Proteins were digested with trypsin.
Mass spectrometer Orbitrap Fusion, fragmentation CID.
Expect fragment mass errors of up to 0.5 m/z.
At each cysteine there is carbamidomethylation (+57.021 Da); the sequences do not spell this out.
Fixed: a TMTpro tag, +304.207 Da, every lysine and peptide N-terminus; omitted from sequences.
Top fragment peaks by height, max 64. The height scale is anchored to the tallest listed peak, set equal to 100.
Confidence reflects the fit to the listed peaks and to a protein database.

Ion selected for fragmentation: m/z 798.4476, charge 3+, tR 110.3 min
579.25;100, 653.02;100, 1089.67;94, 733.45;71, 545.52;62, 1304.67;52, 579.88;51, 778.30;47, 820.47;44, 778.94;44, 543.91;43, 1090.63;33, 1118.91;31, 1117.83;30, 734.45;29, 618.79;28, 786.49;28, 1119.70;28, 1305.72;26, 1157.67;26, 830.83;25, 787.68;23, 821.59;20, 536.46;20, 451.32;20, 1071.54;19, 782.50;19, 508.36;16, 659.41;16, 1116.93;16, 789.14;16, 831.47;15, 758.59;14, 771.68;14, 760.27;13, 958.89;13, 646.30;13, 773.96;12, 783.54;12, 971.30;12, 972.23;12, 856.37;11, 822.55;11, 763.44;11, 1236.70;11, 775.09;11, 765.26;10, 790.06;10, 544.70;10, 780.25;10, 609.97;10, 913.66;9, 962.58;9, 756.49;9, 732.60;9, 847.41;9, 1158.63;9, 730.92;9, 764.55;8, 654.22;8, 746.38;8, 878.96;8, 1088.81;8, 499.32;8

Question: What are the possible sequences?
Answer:
  ASPVTSPAAAFPTASPANK | confident, 99%

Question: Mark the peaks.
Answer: 451.32 (y1); 543.91 (b9++); 545.52 (y8++); 579.25 (b10++); 618.79 (y9++); 653.02 (b11++); 659.41 (b4); 733.45 (y4); 734.45 (y4 13C); 773.96 (y13++); 820.47 (y5); 821.59 (y5 13C); 847.41 (b6); 1089.67 (y8); 1090.63 (y8 13C); 1157.67 (b10); 1158.63 (b10 13C); 1236.70 (y9); 1304.67 (b11); 1305.72 (b11 13C)